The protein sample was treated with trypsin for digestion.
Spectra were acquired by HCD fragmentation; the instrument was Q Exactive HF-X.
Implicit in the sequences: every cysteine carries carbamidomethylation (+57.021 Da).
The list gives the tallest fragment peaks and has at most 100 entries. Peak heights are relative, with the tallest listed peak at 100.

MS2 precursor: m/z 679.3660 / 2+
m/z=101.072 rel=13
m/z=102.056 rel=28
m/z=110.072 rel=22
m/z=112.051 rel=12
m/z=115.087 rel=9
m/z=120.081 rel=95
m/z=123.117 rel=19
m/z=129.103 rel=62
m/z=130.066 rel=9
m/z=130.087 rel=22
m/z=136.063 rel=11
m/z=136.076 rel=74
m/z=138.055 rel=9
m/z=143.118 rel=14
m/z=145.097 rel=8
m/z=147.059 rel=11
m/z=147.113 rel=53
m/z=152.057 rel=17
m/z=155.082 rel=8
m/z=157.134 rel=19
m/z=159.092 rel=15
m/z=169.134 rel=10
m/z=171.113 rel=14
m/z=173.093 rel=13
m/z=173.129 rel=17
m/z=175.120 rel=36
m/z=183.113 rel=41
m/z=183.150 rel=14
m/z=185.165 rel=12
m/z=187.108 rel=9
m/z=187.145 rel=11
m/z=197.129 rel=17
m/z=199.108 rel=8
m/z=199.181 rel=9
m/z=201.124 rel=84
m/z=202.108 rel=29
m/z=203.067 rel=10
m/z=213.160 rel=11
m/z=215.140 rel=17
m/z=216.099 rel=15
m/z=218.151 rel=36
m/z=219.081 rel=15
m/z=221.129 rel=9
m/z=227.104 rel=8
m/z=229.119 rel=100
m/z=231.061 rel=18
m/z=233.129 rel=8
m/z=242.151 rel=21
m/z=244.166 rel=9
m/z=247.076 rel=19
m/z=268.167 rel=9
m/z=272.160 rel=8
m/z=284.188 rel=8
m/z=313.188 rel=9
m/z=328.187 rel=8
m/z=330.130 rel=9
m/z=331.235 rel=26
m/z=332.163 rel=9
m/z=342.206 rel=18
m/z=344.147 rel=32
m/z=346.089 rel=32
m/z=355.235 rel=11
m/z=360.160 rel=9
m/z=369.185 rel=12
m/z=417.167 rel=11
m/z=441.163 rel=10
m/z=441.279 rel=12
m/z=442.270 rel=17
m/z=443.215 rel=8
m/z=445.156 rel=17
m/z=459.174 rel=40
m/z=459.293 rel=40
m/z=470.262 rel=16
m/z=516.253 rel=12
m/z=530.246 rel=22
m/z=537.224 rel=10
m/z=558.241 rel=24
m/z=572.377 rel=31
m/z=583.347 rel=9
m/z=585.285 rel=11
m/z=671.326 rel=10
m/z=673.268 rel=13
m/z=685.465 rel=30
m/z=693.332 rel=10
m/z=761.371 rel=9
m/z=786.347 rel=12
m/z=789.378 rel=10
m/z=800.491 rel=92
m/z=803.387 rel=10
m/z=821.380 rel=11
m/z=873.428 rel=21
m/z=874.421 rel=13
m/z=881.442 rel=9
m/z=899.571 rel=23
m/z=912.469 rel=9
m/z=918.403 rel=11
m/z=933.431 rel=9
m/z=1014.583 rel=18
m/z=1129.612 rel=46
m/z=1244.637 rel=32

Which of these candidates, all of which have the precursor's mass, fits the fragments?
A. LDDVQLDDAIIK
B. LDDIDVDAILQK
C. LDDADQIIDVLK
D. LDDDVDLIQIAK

Option D: LDDDVDLIQIAK.

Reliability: 99%
Peak annotations:
101.072: Imm-Q
129.103: y1-H2O
130.087: y1-NH3
147.113: y1
201.124: a2
218.151: y2
229.119: b2
313.188: internal-QIA
328.187: internal-VDL
330.130: internal-DDV
331.235: y3
342.206: internal-DLI
344.147: b3
346.089: internal-DDD
355.235: internal-LIQ
441.163: b4-H2O
441.279: y8-H2O++
442.270: y4-NH3
443.215: internal-DVDL
445.156: internal-DDDV
459.174: b4
459.293: y4
470.262: internal-DLIQ
530.246: a5
558.241: b5
572.377: y5
673.268: b6
685.465: y6
786.347: b7
800.491: y7
1014.583: y9
1129.612: y10
1244.637: y11